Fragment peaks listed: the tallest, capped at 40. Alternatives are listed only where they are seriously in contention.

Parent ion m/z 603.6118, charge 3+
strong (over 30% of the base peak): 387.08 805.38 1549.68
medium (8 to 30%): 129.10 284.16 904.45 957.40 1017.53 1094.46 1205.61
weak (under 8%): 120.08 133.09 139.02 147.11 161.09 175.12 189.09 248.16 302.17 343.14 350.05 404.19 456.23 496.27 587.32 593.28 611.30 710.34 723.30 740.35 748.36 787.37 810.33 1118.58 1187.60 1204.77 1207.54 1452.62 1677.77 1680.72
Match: KMPGGMIHFSGFDNDR [99%]
PTMs: none
Chemical formula: C78H117N23O23S2
Monoisotopic mass: 1807.8134 Da
Precursor error: +0.1 ppm
Matched intensity: 24%
Bond coverage: 10 of 15
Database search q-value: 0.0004
Species: Homo sapiens
Fragment ions: 175.12 is y1, 404.19 is y3, 723.30 is y6, 810.33 is y7, 957.40 is y8, 1094.46 is y9, 1207.54 is y10, 1452.62 is y13, 1549.68 is y14, 1680.72 is y15, 343.14 is int(MPGG), 456.23 is int(PGGMI), 593.28 is int(PGGMIH), 120.08 is immonium F
Probably mixed in: STLVGHDTFTK (2+, m/z 603.31): 147.11 is y1, 189.09 is b2, 248.16 is y2, 302.17 is b3, 496.27 is y4, 611.30 is y5, 710.34 is b7, 748.36 is y6, 805.38 is y7, 904.45 is y8, 1017.53 is y9, 1118.58 is y10

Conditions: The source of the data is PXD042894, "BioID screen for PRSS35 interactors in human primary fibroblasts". The origin of the sample is Homo sapiens. Experimental condition: strain: primary fibroblasts; material: cells; genotype: doxycycline-inducible PRSS35-BirA-HA; treatment: doxycycline + biotin; dose: 20 ng/ml doxycycline, 50 uM biotin; time: 16 h pre-treatment then 24 h with biotin; extract: streptavidin pull-down of biotinylated proteins. The digesting enzyme was trypsin. Instrument | Q Exactive HF.